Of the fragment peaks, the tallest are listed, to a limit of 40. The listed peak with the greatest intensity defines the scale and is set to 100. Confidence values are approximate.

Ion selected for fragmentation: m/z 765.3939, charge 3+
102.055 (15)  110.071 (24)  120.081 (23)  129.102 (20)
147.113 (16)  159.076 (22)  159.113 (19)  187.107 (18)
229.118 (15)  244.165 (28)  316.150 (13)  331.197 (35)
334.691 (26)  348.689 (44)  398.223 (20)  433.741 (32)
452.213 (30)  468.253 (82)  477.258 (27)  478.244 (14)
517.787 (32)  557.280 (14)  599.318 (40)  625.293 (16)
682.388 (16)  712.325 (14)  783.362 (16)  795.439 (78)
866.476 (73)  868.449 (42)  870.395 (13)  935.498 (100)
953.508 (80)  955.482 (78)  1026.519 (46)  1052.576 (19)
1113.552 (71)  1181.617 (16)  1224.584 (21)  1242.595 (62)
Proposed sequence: RHAFSPVASVESASGETLHSPK (probable, 90%)
Formula: C99H156N30O33
Calculated mass: 2293.1451 Da
Precursor mass error: +6.4 ppm
Explained intensity: 89%
Cleavages seen: 14 of 21
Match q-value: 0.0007
Protein match: Alpha-2-HS-glycoprotein (Ahsg, P29699)
Observed mass: 2293.160 Da
Cleavage: one end was not made by the enzyme
Assigned peaks: 147.11 -> y1, 244.17 -> y2, 331.20 -> y3, 468.25 -> y4, 682.39 -> y6, 868.45 -> y8, 955.48 -> y9, 478.24 -> y9^2+, 1026.52 -> y10, 1113.55 -> y11, 557.28 -> y11^2+, 1242.60 -> y12, 348.69 -> b6^2+, 795.44 -> b7, 398.22 -> b7^2+, 866.48 -> b8, 433.74 -> b8^2+, 953.51 -> b9, 477.26 -> b9^2+, 1052.58 -> b10, 1181.62 -> b11, 129.10 -> y1-H2O, 1224.58 -> y12-H2O, 935.50 -> b9-H2O, 517.79 -> b10-H2O^2+, 159.08 -> internal-AS, 159.11 -> internal-SV-CO, 187.11 -> internal-SV, 229.12 -> internal-VE, 316.15 -> internal-SVE, 102.06 -> E immonium, 110.07 -> H immonium, 120.08 -> F immonium

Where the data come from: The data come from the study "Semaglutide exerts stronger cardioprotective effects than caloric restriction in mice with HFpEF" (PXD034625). The sample under study is from Mus musculus. Conditions of this sample: material: blood plasma. Protein cleavage by trypsin. MS/MS fragmentation: HCD.